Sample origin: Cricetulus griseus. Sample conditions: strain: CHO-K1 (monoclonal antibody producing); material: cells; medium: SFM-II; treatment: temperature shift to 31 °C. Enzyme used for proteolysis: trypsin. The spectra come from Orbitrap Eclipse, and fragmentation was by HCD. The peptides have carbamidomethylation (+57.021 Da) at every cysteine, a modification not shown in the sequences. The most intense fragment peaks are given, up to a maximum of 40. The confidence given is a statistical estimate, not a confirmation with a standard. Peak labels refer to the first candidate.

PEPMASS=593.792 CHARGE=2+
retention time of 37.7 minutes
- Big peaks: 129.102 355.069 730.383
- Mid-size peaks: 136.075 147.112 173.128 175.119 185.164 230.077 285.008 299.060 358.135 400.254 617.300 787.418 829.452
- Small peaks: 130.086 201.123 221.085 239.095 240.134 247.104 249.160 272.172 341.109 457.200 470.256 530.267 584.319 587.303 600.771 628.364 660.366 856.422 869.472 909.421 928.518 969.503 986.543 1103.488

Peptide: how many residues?
11 amino acid residues.

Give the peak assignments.
175.119 y1+ +R; 272.172 y2+ +P; 530.267 y5+ +NSG; 617.300 y6+ +S; 730.383 y7+ +L; 829.452 y8+ +V; 230.077 b2+ +DN; 358.135 b3+ +Q; 457.200 b4+ +V; 470.256 y9-H2O++; 341.109 b3-NH3+

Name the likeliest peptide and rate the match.
DNQVLSNSGPR
P(correct): 0.99